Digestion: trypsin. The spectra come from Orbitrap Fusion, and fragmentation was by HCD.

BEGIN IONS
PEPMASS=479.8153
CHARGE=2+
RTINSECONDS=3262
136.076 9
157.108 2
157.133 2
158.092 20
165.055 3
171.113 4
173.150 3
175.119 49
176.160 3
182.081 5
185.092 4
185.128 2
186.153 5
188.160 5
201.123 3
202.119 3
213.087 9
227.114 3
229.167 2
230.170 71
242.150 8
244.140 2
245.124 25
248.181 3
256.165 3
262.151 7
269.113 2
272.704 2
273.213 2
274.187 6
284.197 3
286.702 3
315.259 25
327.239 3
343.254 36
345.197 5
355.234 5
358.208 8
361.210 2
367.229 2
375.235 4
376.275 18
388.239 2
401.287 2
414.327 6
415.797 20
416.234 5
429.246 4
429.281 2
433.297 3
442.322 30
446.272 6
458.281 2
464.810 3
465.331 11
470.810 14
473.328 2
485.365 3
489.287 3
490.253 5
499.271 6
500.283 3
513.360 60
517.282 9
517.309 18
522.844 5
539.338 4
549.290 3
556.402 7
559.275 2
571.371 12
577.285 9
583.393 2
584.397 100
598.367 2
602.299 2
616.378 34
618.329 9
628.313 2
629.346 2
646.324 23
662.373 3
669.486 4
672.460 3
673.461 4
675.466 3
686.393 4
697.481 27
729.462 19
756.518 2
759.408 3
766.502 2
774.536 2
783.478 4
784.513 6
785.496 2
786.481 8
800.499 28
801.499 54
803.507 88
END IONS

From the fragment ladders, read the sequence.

Charge 2+ and m/z 479.8153 put the neutral mass of the precursor at 957.616 Da.

y ladder from the C-terminus, baseline water + proton = 19.018:
y1 175.119: +156.101 = R
y2 262.151: +87.032 = S
y3 375.235: +113.084 = L/I
y4 446.272: +71.037 = A
y5 517.309: +71.037 = A
y6 616.378: +99.069 = V
From the last y ion to the intact peptide (MH+): 342.25 = L/I with the terminal +229.16

b ions: N-terminus first, starting mass one proton (1.007):
b1 343.254: +342.247 = L/I with the terminal +229.16
b2 442.322: +99.068 = V
b3 513.360: +71.038 = A
b4 584.397: +71.037 = A
b5 697.481: +113.084 = L/I
b6 784.513: +87.032 = S
Delta mass, final b ion to full peptide (MH+ minus water): 156.10 = R

The match is (tmt)-LVAALSR (calculated mass 957.617 Da). These steps cannot tell L from I.

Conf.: 99%
Assignments: y(1)-H2O (157.11), AL-CO internal (157.13), y(1)-NH3 (158.09), VA internal (171.11), y(1) (175.12), AL internal (185.13), LS internal (201.12), tag ion (230.17), VAA internal (242.15), y(2)-H2O (244.14), y(2)-NH3 (245.12), AAL internal (256.17), y(2) (262.15), a(1) (315.26), b(1) (343.25), VAAL internal (355.23), y(3)-NH3 (358.21), y(3) (375.24), a(2) (414.33), y(4)-NH3 (429.25), b(2) (442.32), y(4) (446.27), prec-H2O++ (470.81), a(3) (485.37), y(5)-NH3 (500.28), b(3) (513.36), y(5) (517.31), a(4) (556.40), b(4) (584.40), y(6)-H2O (598.37), y(6) (616.38), a(5) (669.49), b(5) (697.48), a(6) (756.52), b(6)-H2O (766.50), b(6) (784.51)